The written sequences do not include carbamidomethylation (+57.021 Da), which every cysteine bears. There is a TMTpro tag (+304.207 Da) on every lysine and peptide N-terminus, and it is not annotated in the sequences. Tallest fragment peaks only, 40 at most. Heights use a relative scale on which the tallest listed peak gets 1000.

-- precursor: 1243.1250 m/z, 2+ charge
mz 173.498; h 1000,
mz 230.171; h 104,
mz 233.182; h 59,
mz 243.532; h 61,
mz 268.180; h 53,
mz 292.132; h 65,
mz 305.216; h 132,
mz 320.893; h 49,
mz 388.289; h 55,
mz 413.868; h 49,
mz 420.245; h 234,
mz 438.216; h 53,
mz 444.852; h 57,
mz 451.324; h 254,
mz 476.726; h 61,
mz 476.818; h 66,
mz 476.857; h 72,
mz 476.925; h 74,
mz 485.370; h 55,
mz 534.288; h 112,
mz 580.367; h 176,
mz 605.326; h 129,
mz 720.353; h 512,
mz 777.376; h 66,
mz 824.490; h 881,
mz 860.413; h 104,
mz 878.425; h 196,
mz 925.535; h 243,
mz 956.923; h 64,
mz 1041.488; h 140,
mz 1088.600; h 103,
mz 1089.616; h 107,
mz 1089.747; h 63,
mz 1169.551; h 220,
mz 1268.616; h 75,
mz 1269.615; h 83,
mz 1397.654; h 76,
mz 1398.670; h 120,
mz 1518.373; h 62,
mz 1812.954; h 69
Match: DNADGTYQVEYTPFEK (very strong, 99%)
Modified residues: only the fixed ones
Molecular formula: C99[13C]14H167N21[15N]4O37
Matched intensity: 64%
Backbone bonds with an ion: 14 of 15
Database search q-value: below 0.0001
Source protein: Filamin-B (Flnb, Q80X90)
Protein positions: 1284-1299
Precursor neutral mass: 2484.235 Da
Fragment assignments: y4 = 824.490 | b4 = 720.353 | y1 = 451.324 | y5 = 925.535 | b1 = 420.245 | b8 = 1169.551 | b6 = 878.425 | y2 = 580.367 | b7 = 1041.488 | intact tag = 305.216 | b3 = 605.326 | b10 isotope = 1398.670 | b2 = 534.288 | b6-H2O = 860.413 | y6 = 1088.600 | b9 isotope = 1269.615 | b10 = 1397.654 | b9 = 1268.616 | b5 = 777.376 | internal YQ = 292.132

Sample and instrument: The sample was sourced from Mus musculus. The protease used was trypsin. The spectra come from Orbitrap Fusion, and fragmentation was by HCD.